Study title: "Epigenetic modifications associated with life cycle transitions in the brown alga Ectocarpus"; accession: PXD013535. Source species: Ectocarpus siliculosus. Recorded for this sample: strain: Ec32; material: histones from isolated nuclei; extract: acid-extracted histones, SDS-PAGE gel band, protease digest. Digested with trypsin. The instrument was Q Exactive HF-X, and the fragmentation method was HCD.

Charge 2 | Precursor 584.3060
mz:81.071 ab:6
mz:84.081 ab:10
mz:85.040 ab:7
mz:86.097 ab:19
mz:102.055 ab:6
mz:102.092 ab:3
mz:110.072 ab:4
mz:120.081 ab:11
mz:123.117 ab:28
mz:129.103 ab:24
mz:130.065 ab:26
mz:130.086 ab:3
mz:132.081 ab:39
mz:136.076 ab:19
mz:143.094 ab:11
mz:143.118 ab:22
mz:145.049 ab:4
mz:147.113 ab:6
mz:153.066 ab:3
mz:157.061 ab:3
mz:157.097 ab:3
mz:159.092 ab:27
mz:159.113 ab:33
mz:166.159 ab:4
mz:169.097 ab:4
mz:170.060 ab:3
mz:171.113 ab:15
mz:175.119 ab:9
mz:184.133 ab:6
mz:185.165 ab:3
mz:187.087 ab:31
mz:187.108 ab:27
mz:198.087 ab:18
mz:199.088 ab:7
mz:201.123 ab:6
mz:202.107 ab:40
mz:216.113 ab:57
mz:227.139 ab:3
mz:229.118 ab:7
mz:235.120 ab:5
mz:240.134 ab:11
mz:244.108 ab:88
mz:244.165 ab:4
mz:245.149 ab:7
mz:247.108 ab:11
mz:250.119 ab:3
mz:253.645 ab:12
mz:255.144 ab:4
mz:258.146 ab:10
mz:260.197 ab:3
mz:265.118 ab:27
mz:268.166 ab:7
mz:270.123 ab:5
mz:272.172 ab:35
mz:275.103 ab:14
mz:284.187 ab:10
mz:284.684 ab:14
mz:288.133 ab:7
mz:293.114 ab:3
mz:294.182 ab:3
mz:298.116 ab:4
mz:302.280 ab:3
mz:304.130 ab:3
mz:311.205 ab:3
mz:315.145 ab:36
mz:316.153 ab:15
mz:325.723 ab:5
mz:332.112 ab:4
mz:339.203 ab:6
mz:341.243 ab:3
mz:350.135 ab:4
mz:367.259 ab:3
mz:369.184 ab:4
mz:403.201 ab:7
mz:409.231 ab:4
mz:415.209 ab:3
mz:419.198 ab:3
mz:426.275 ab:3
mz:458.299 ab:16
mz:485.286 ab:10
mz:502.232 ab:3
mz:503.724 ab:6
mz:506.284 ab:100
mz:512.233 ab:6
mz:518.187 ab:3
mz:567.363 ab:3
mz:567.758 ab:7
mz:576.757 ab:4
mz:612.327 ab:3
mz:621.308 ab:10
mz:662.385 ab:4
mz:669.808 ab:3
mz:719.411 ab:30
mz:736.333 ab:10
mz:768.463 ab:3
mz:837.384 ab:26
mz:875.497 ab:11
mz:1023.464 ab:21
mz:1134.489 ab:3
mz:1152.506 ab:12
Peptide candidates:
- EYGVGGFPTLK [0.90]
Formula: C55H82N12O16
Error: +0.2 ppm
Bond coverage: 7 of 10
Protein: Protein disulfide-isomerase (Pdi3, D7FM90)
Residues: 95-105
Species: Ectocarpus siliculosus
Annotated peaks:
  84.081 K-NH3 immonium
  86.097 L/I immonium
  102.055 a1
  120.081 F immonium
  129.103 y1-H2O
  130.086 y1-NH3
  136.076 Y immonium
  147.113 y1
  260.197 y2
  265.118 a2
  275.103 b2-H2O
  293.114 b2
  294.182 y5-H2O²⁺
  350.135 b3
  458.299 y4
  662.385 y6
  719.411 y7
  875.497 y9
Probable co-eluting peptide: GWAVSVEWTDDPHPR, 3+, precursor 584.61. Ions: y1 175.119, b2 244.108, y2 272.172, b3 315.145, y3 409.231, y4 506.284, y5 621.308, y6 736.333, y7 837.384, y8 1023.464, y9 1152.506